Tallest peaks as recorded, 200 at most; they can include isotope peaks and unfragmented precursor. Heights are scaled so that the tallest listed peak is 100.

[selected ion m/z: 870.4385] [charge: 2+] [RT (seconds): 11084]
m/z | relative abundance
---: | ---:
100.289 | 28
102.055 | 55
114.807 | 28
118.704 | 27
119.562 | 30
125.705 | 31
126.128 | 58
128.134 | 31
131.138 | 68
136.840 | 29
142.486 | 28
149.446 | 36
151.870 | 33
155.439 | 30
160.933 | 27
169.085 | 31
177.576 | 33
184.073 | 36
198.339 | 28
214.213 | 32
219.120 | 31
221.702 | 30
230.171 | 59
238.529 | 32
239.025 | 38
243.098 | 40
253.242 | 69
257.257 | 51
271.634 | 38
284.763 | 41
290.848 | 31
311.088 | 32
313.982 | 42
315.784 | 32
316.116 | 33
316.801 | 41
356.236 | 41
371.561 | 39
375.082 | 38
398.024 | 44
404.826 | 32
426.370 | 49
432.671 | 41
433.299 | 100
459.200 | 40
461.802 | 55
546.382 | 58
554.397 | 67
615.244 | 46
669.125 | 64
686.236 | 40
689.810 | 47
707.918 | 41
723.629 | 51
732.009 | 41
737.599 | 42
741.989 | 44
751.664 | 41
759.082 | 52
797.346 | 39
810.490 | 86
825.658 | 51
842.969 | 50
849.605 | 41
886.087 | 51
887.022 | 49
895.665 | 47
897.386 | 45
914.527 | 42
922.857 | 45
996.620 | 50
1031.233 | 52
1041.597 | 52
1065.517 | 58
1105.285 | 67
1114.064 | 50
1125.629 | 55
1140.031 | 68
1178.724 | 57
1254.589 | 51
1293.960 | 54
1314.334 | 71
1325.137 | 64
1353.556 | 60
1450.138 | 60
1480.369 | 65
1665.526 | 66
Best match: (ac)-AEADWSEVTYIGK(tmt)
Est. probability: 90%
PTMs: acetylation on the N-terminus and a TMT 6/10/11-plex tag on K13
Chemical formula: C76[13C]4H119N16[15N]O26
Calculated monoisotopic mass: 1738.8617 Da
Explained intensity: 16%
Bond coverage: 5 of 12
Protein match: Putative transcription factor (MGAL_10B005941, A0A8B6G567)
Measured neutral mass: 1738.862 Da
Stretches of unproven order: A1-E2, A3-W5, S6-V8, T9-Y10, G12-K13
Fragment assignments:
102.055 → imm E
126.128 → tag reporter
128.134 → tag reporter
131.138 → tag reporter
230.171 → cleaved tag
243.098 → b2+
433.299 → y2+
546.382 → y3+
615.244 → b5+
810.490 → y5+
1125.629 → y8+

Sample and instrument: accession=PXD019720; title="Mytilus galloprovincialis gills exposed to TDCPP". Taxon: Mytilus galloprovincialis. Gill proteins extracted in urea/thiourea/CHAPS, pooled (4 gills), acetone-precipitated, reduced, alkylated, trypsin-digested, TMT6plex-labelled, high-pH reversed-phase fractionated (8 fractions); nanoLC-MS/MS on an LTQ Orbitrap Elite. Sample conditions: run type: fraction series; material: gills; mixed conditions: control, solvent control (acetone) and TDCPP 10 µg/L at 7 and 28 days; extract: high pH reversed-phase peptide fraction; fraction: fraction 3. Protein cleavage by trypsin. The instrument used was LTQ Orbitrap Elite.